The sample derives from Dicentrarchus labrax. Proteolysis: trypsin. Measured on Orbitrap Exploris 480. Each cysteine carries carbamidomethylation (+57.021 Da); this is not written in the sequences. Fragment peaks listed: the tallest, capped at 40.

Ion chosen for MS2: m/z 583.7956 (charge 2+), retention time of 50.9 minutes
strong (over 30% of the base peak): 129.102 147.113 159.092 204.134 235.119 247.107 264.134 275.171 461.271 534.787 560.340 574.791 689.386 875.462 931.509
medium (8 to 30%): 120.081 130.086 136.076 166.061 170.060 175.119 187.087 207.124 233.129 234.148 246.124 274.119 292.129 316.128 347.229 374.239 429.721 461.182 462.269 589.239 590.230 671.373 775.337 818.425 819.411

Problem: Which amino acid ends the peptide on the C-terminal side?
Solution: Lysine [K].

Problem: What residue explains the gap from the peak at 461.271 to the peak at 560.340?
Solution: It works out to 99.069, which fits valine (V) (residue mass 99.068).

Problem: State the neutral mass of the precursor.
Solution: By the relation M = (m/z − 1.00728) × 2, M is 1165.577 Da.

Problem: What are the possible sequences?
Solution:
#1 QYWEVSVAGK 99%

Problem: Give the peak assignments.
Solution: 147.113 -> y_1, 204.134 -> y_2, 275.171 -> y_3, 374.239 -> y_4, 461.271 -> y_5, 560.340 -> y_6, 689.386 -> y_7, 875.462 -> y_8, 292.129 -> b_2, 129.102 -> y_1-H2O, 130.086 -> y_1-NH3, 671.373 -> y_7-H2O, 429.721 -> y_8-NH3++, 274.119 -> b_2-H2O, 461.182 -> b_3-NH3, 589.239 -> b_4-H2O, 590.230 -> b_4-NH3, 775.337 -> b_6-H2O, 264.134 -> a_2, 574.791 -> precursor-H2O++, 316.128 -> internal WE, 136.076 -> Y immonium, 159.092 -> W immonium